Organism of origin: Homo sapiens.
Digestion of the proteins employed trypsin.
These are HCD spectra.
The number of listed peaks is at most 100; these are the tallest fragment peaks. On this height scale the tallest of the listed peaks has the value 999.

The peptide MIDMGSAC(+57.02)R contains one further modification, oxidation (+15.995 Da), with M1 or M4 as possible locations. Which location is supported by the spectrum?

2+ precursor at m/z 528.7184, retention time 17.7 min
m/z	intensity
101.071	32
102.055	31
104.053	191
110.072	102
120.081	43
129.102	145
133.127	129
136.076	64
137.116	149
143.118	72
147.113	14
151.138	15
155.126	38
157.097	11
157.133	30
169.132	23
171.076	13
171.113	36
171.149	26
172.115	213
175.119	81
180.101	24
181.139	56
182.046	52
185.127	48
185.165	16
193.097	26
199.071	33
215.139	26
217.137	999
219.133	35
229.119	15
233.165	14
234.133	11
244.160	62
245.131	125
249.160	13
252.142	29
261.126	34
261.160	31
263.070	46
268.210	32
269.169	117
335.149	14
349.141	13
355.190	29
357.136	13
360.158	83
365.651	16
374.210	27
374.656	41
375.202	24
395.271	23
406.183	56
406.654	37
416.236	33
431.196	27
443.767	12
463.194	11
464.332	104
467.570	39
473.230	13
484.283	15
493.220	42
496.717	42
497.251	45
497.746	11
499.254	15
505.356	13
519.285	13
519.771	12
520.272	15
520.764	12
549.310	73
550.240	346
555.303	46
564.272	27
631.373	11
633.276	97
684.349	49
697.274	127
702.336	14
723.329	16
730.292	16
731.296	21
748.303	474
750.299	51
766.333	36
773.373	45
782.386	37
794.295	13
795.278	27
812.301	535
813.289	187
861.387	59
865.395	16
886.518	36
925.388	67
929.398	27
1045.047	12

Site: M4. Peptide: MIDM(+15.99)GSAC(+57.02)R. The site that agrees with b2 at 245.131, y6 at 697.274 and y7 at 812.301 is M4 and not M1.

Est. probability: 0.99
Peak annotations:
175.12 → y1
335.15 → y2
406.18 → y3
493.22 → y4
550.24 → y5
697.27 → y6
349.14 → y6++
812.30 → y7
406.65 → y7++
925.39 → y8
463.19 → y8++
245.13 → b2
360.16 → b3
633.28 → y6-CH4SO
748.30 → y7-CH4SO
794.30 → y7-H2O
795.28 → y7-NH3
374.66 → y7-CH4SO++
861.39 → y8-CH4SO
431.20 → y8-CH4SO++
217.14 → a2
496.72 → precursor-CH4SO++
229.12 → internal-ID
263.07 → internal-DM(+15.99)
104.05 → imm(M)